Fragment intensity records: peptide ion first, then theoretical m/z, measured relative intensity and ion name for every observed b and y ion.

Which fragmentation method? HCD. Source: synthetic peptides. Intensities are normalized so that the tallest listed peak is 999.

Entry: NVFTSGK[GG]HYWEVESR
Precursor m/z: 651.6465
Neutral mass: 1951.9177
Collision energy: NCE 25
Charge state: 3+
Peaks
214.119 (rel. int. 160) b2
262.151 (rel. int. 30) y2
361.187 (rel. int. 40) b3
462.235 (rel. int. 10) b4
490.262 (rel. int. 20) y4
553.257 (rel. int. 10) y8²⁺
619.305 (rel. int. 40) y5
702.836 (rel. int. 50) y10²⁺
746.352 (rel. int. 160) y11²⁺
796.876 (rel. int. 300) y12²⁺
805.384 (rel. int. 40) y6
846.394 (rel. int. 10) b13²⁺
870.410 (rel. int. 999) y13²⁺
919.945 (rel. int. 20) y14²⁺
968.447 (rel. int. 30) y7
1105.506 (rel. int. 20) y8

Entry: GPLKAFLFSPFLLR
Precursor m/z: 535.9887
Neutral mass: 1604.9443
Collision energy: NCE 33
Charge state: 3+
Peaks
155.081 (rel. int. 80) b2
175.119 (rel. int. 100) y1
268.166 (rel. int. 50) b3
274.681 (rel. int. 10) y4²⁺
288.203 (rel. int. 70) y2
323.208 (rel. int. 559) y5²⁺
364.229 (rel. int. 10) b7²⁺
366.724 (rel. int. 70) y6²⁺
396.261 (rel. int. 50) b4
401.287 (rel. int. 210) y3
467.298 (rel. int. 40) b5
481.279 (rel. int. 20) b9²⁺
548.355 (rel. int. 400) y4
614.366 (rel. int. 140) b6
645.408 (rel. int. 999) y5
716.424 (rel. int. 10) b13²⁺
727.450 (rel. int. 320) b7
732.440 (rel. int. 350) y6
874.519 (rel. int. 110) b8
879.509 (rel. int. 110) y7
961.551 (rel. int. 50) b9

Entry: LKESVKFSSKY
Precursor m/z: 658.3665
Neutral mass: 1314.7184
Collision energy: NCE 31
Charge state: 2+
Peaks
182.081 (rel. int. 90) y1
242.186 (rel. int. 799) b2
310.176 (rel. int. 200) y2
371.229 (rel. int. 490) b3
397.208 (rel. int. 90) y3
458.261 (rel. int. 40) b4
484.240 (rel. int. 140) y4
537.777 (rel. int. 150) y9²⁺
557.329 (rel. int. 170) b5
567.830 (rel. int. 899) b10²⁺
601.824 (rel. int. 799) y10²⁺
631.309 (rel. int. 330) y5
685.424 (rel. int. 130) b6
759.404 (rel. int. 380) y6
832.493 (rel. int. 110) b7
858.472 (rel. int. 160) y7
919.525 (rel. int. 50) b8
945.504 (rel. int. 460) y8
1006.557 (rel. int. 140) b9
1074.547 (rel. int. 999) y9